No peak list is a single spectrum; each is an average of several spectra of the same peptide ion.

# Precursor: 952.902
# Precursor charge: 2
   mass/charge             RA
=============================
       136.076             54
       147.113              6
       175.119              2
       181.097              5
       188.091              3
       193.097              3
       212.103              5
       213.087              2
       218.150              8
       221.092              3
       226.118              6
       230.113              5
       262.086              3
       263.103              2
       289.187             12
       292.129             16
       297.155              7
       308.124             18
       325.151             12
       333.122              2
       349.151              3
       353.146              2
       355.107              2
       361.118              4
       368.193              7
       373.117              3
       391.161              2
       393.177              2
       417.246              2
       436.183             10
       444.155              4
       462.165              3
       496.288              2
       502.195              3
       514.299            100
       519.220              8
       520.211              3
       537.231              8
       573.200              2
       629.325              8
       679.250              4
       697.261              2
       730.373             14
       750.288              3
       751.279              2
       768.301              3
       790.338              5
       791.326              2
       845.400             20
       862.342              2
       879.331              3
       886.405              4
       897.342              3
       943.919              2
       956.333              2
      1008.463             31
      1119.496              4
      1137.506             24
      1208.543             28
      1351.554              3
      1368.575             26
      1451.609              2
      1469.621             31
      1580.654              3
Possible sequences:
1. SGYQTC(+57.02)AEYDTDPQAAK (secure)
PTMs: carbamidomethylation on C6
Molecular formula: C79H117N21O32S
Theoretical neutral mass: 1903.7894 Da
Explained intensity: 89%
Bonds covered: 14 of 16
Species: Escherichia coli
Order taken from the database: S1-Y3
Interpreted peaks: 136.08 = immonium Y; 147.11 = y1; 193.10 = int. GY-CO; 212.10 = int. QT-H2O; 213.09 = int. DP; 218.15 = y2; 221.09 = int. GY; 226.12 = int. PQ; 230.11 = int. QT; 262.09 = int. TC(+57.02); 289.19 = y3; 292.13 = int. YQ; 297.16 = int. PQA; 308.12 = b3; 333.12 = int. TC(+57.02)A; 349.15 = int. GYQ; 361.12 = int. C(+57.02)AE; 368.19 = int. PQAA; 393.18 = int. YQT; 417.25 = y4; 436.18 = b4; 462.17 = int. TC(+57.02)AE; 514.30 = y5; 519.22 = b5-H2O; 537.23 = b5; 629.33 = y6; 679.25 = b6-H2O; 697.26 = b6; 730.37 = y7; 750.29 = b7-H2O; 751.28 = b7-NH3; 768.30 = b7; 790.34 = y14-H2O(2+); 845.40 = y8; 879.33 = b8-H2O; 897.34 = b8; 1008.46 = y9; 1119.50 = y10-H2O; 1137.51 = y10; 1208.54 = y11; 1351.55 = y12-NH3; 1368.58 = y12; 1451.61 = y13-H2O; 1469.62 = y13; 1580.65 = y14-NH3

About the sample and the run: The sample analysed here came from Escherichia coli. Frag. method: HCD.